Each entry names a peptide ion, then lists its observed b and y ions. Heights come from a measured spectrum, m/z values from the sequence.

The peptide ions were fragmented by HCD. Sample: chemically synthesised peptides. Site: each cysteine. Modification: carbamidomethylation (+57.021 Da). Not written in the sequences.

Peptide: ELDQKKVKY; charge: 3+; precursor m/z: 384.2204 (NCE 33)
182.081 999 y1
310.176 579 y2
333.221 80 y5(2+)
397.250 160 y6(2+)
409.245 170 y3
454.764 829 y7(2+)
485.290 220 b8(2+)
511.306 130 y8(2+)
537.340 380 y4
665.434 370 y5

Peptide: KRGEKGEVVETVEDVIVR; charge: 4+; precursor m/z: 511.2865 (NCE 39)
175.119 689 y1
194.139 20 y3(2+)
243.674 30 y4(2+)
274.187 509 y2
285.203 20 b2
300.185 30 b5(2+)
387.271 999 y3
393.217 170 b7(2+)
405.223 30 b11(3+)
442.751 470 b8(2+)
471.267 90 b4
486.340 729 y4
492.285 390 b9(2+)
556.807 280 b10(2+)
601.367 859 y5
607.330 440 b11(2+)
638.681 30 y17(3+)
656.865 80 b12(2+)
721.386 30 b13(2+)
730.409 799 y6
778.899 40 b14(2+)
785.426 140 b7
786.436 70 y14(2+)
829.478 60 y7
884.495 140 b8
930.525 30 y8
983.563 90 b9
1112.606 40 b10

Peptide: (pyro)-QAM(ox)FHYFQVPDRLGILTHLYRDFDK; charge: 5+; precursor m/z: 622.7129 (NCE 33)
147.113 230 y1
262.140 50 y2
330.112 140 b3
365.186 40 y8(3+)
409.208 50 y3
422.203 20 y6(2+)
436.563 30 y10(3+)
478.745 40 y7(2+)
547.275 210 y8(2+)
582.993 50 y14(3+)
597.799 180 y9(2+)
614.239 80 b5
653.686 999 y16(3+)
686.709 170 y17(3+)
710.883 80 y11(2+)
729.395 70 y18(3+)
739.394 30 y12(2+)
777.302 120 b6
832.773 30 y20(3+)
843.400 120 y6
845.396 110 b14(2+)
901.938 80 b15(2+)
924.371 150 b7
956.484 120 y7
980.026 40 y16(2+)
1052.429 150 b8